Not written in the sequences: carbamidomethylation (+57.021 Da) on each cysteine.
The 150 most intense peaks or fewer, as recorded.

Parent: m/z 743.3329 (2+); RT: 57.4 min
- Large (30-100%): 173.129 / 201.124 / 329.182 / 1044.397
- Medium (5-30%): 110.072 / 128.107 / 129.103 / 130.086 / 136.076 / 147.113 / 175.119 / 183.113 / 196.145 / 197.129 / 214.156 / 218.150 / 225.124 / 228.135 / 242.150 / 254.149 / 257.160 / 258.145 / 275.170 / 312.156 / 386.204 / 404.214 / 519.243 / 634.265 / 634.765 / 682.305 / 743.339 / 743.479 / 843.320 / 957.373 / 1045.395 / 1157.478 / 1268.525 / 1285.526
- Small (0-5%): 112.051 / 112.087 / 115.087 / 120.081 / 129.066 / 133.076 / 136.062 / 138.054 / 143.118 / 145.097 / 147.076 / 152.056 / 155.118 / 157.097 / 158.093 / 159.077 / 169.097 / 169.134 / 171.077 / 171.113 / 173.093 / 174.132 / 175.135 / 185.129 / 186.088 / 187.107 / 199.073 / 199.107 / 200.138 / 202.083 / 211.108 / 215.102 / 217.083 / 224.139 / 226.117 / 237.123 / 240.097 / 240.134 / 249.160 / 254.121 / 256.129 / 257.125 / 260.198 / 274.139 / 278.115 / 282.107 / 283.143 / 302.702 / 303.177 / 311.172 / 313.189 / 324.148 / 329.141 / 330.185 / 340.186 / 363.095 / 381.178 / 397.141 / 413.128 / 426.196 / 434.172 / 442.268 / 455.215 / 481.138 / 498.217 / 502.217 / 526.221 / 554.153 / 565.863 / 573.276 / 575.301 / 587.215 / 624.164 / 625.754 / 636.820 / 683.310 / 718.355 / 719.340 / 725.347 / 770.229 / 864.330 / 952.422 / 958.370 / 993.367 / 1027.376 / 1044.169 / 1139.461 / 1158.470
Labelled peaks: {"147.113": "y1 +K", "275.170": "y2 +Q", "404.214": "y3 +E", "519.243": "y4 +D", "682.305": "y5 +Y", "957.373": "y7 +N(+0.98)C", "1044.397": "y8 +S", "1157.478": "y9 +L", "1285.526": "y10 +Q", "201.124": "b2 +TV", "329.182": "b3 +Q", "442.268": "b4 +L", "129.103": "y1-H2O", "130.086": "y1-NH3", "257.160": "y2-H2O", "258.145": "y2-NH3", "386.204": "y3-H2O", "502.217": "y4-NH3", "1027.376": "y8-NH3", "1139.461": "y9-H2O", "1268.525": "y10-NH3", "634.265": "y10-H2O²⁺", "183.113": "b2-H2O", "311.172": "b3-H2O", "312.156": "b3-NH3", "173.129": "a2", "200.138": "internal VQ-CO", "214.156": "internal QL-CO", "228.135": "internal VQ", "242.150": "internal QL", "363.095": "internal SN(+0.98)C", "554.153": "internal N(+0.98)CYD", "136.076": "Y immonium", "174.132": "a2 M+1", "330.185": "b3 M+1", "634.765": "y10-H2O²⁺ M+1", "683.310": "y5 M+1", "958.370": "y7 M+1", "1045.395": "y8 M+1"}
Suggested sequence: TVQLSN(+0.98)CYDEQK
Estimated confidence: very likely
Alternative assignments: -
Modified residues: deamidation on N6; Calculated monoisotopic mass: 1484.6453 Da; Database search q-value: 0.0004; Protein: Uncharacterized protein Y92H12BR.3 (Y92H12BR.3, Q9BPN8); Residues: 447-458

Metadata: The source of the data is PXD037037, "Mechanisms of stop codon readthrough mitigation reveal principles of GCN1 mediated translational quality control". Species in the dataset: Caenorhabditis elegans and Homo sapiens. enzyme=trypsin. Fragmentation: HCD; instrument: Q Exactive HF.